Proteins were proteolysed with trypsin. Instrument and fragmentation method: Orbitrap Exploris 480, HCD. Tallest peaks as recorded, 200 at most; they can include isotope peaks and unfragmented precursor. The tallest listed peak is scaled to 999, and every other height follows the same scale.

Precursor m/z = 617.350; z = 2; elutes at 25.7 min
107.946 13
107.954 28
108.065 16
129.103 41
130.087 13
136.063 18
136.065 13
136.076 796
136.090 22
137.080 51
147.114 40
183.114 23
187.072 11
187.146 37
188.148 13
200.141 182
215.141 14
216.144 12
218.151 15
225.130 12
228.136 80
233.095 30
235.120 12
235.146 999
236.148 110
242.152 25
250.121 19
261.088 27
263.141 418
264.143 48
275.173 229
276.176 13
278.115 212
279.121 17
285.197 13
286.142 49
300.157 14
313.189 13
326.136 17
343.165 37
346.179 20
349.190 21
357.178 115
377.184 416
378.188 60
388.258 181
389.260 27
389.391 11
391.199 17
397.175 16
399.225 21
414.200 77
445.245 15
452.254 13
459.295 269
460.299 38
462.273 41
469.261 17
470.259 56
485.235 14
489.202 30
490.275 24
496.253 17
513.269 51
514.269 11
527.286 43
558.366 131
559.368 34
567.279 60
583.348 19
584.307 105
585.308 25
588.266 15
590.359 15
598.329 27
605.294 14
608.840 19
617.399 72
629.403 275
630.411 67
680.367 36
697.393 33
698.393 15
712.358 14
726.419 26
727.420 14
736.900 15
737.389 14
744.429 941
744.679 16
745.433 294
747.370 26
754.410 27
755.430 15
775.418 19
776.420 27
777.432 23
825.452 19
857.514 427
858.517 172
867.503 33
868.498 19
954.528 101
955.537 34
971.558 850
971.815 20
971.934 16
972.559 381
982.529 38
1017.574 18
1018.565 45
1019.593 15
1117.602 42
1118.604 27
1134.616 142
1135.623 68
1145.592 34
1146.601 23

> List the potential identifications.
VYNIDAVAIGAK
Estimated confidence: confident

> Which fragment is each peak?
129.103 [y_1-H2O], 130.087 [y_1-NH3], 136.076 [Imm-Y], 137.080 [Imm-Y M+1], 147.114 [y_1], 187.072 [internal-DA], 200.141 [y_2-H2O], 218.151 [y_2], 228.136 [internal-NI], 235.146 [a_2], 236.148 [a_2 M+1], 242.152 [internal-AVA], 250.121 [internal-YN-CO], 263.141 [b_2], 264.143 [b_2 M+1], 275.173 [y_3], 276.176 [y_3 M+1], 278.115 [internal-YN], 279.121 [internal-YN M+1], 286.142 [internal-DAV], 300.157 [internal-IDA], 313.189 [internal-AIGA], 343.165 [internal-NID], 349.190 [a_3], 357.178 [internal-DAVA], 377.184 [b_3], 378.188 [b_3 M+1], 388.258 [y_4], 389.260 [y_4 M+1], 391.199 [internal-YNI], 399.225 [internal-IDAV], 414.200 [internal-NIDA], 459.295 [y_5], 460.299 [y_5 M+1], 558.366 [y_6], 559.368 [y_6 M+1], 588.266 [b_5-NH3], 605.294 [b_5], 608.840 [precursor-NH3^2], 629.403 [y_7], 630.411 [y_7 M+1], 726.419 [y_8-H2O], 727.420 [y_8-H2O M+1], 744.429 [y_8], 745.433 [y_8 M+1], 857.514 [y_9], 858.517 [y_9 M+1], 954.528 [y_10-NH3], 955.537 [y_10-NH3 M+1], 971.558 [y_10], 972.559 [y_10 M+1], 1117.602 [y_11-NH3], 1118.604 [y_11-NH3 M+1], 1134.616 [y_11], 1135.623 [y_11 M+1]

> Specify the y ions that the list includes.
y1, y2, y3, y4, y5, y6, y7, y8, y9, y10 and y11.

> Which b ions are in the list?
b2, b3 and b5.